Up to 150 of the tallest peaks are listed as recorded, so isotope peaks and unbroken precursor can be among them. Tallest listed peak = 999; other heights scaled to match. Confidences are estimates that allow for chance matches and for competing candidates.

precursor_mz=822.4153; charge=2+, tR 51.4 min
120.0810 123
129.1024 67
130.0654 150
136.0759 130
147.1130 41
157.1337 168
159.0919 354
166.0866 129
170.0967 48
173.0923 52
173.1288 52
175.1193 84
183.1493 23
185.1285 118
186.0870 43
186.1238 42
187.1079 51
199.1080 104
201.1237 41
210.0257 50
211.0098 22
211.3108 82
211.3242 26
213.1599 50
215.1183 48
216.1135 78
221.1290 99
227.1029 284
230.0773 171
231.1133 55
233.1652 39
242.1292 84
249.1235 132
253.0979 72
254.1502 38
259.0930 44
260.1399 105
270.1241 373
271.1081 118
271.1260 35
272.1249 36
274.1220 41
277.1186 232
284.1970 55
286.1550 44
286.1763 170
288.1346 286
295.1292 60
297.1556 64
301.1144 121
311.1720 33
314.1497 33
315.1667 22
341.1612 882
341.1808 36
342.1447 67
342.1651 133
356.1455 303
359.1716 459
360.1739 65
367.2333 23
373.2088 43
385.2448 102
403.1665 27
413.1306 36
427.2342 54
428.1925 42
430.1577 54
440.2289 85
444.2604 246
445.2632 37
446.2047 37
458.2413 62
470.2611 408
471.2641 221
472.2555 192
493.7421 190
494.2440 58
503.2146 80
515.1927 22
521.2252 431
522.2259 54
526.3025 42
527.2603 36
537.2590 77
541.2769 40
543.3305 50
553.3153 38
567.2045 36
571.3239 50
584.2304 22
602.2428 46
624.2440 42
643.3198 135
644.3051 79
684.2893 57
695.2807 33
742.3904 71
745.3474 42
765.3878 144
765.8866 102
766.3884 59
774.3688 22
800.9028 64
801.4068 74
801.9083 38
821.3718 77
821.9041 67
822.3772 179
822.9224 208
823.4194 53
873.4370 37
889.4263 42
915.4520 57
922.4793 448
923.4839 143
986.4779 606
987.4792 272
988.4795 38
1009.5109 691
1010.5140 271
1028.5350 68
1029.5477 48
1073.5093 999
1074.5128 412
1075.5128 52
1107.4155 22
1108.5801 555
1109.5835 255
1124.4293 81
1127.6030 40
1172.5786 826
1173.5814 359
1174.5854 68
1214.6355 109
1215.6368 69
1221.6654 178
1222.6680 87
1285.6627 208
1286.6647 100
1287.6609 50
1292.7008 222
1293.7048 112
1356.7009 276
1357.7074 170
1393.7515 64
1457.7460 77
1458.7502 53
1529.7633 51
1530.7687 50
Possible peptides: {"WTAIVSPM[Oxidation]VGTFYR": "99%"}
Formula: C77H114N18O20S
Calculated monoisotopic mass: 1642.8177 Da
Precursor error: -1.0 ppm
Bond coverage: 10 of 13
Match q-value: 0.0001
From protein: Biotin carboxyl carrier protein of acetyl-CoA carboxylase (accB, Q55120)
Residues: 77-90
Order taken from the database: G10-Y13
Annotation:
120.08: imm. F
136.08: imm. Y
157.13: internal-AI-CO
159.09: imm. W
173.09: internal-TA
175.12: y1
185.13: internal-AI
187.11: internal-VS
213.16: internal-IV
221.13: internal-TF-CO
231.11: internal-TF-H2O
249.12: internal-TF
260.14: a2
270.12: b2-H2O
271.13: b2-H2O 13C
284.20: internal-AIV
286.18: internal-TAI
288.13: b2
341.16: b3-H2O
342.17: b3-H2O 13C
359.17: b3
360.17: b3 13C
385.24: internal-TAIV
444.26: a4
445.26: a4 13C
472.26: b4
493.74: y8^2
494.24: y8^2 13C
537.26: y9^2
543.33: a5
553.32: b5-H2O
571.32: b5
643.32: y5
742.39: y6
889.43: y7
922.48: y8-CH4SO
923.48: y8-CH4SO 13C
986.48: y8
987.48: y8 13C
988.48: y8 13C2
1009.51: y9-CH4SO
1010.51: y9-CH4SO 13C
1073.51: y9
1074.51: y9 13C
1075.51: y9 13C2
1108.58: y10-CH4SO
1109.58: y10-CH4SO 13C
1172.58: y10
1173.58: y10 13C
1174.59: y10 13C2
1221.67: y11-CH4SO
1222.67: y11-CH4SO 13C
1285.66: y11
1286.66: y11 13C
1287.66: y11 13C2
1292.70: y12-CH4SO
1293.70: y12-CH4SO 13C
1356.70: y12
1357.71: y12 13C
1393.75: y13-CH4SO
1457.75: y13
1458.75: y13 13C
Probably mixed in: DNAEATMNNYPEEF, 2+, precursor 822.83. Ions: y1 166.09, b2 230.08, y2 295.13, b3 301.11, b4 430.16, y4 521.23, b6 602.24, y5 684.29, b10 1124.43

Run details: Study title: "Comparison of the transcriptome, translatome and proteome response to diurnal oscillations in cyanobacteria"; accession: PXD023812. Organism: Synechocystis sp. PCC 6803 substr. GT-I. Bead-beating lysis in 8 M urea/TEAB, DTT/CAA reduction-alkylation, Lys-C then trypsin digestion, C18 Sep-Pak cleanup; nanoLC on 50 cm C18 column, 90 min gradient, Q Exactive HF data-dependent Top 8 acquisition. Conditions of this sample: strain: PCC 6803 substrain GT-I; material: cells; medium: BG-11; setting: turbidostat photobioreactor, artificial day-night light regime, 7% CO2. Proteolysis was carried out with trypsin. Measured on Q Exactive HF (HCD).